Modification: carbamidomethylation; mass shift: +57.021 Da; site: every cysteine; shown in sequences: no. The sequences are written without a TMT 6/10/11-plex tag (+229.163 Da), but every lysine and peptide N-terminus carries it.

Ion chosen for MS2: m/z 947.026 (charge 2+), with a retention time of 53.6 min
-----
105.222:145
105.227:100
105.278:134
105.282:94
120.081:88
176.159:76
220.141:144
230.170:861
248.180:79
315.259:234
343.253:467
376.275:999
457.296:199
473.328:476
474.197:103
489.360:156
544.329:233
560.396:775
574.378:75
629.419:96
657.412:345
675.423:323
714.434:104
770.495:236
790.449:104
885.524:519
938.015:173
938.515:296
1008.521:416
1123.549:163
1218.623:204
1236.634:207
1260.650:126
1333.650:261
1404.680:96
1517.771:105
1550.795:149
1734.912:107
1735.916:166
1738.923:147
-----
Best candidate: INSIIDSMDDAIK - 0.99
Mods: only the fixed ones | Elemental formula: C76[13C]8H143N17[15N]2O27S | Theoretical neutral mass: 1892.0331 Da | Organism: Oceanidesulfovibrio marinus | Order not fixed by the main ion series: S7-M8
Fragment ions:
230.170	whole tag
315.259	a1
343.253	b1
376.275	y1
457.296	b2
489.360	y2
544.329	b3
560.396	y3
629.419	a4
657.412	b4
675.423	y4
770.495	b5
790.449	y5
885.524	b6
938.015	parent-H2O²⁺
938.515	parent-NH3²⁺
1008.521	y7
1123.549	y8
1218.623	b9
1236.634	y9
1333.650	b10
1404.680	b11
1517.771	b12
1550.795	y12

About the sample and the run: Sample origin: Oceanidesulfovibrio marinus. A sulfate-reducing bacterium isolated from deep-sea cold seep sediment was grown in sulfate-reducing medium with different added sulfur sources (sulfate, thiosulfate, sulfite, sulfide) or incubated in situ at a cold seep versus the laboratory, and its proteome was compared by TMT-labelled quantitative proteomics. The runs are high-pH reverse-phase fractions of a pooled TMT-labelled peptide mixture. Sample conditions: run type: fraction series; strain: CS1; material: cells. Proteins were cut into peptides with trypsin. Instrument: Q Exactive Plus (fragmentation by HCD).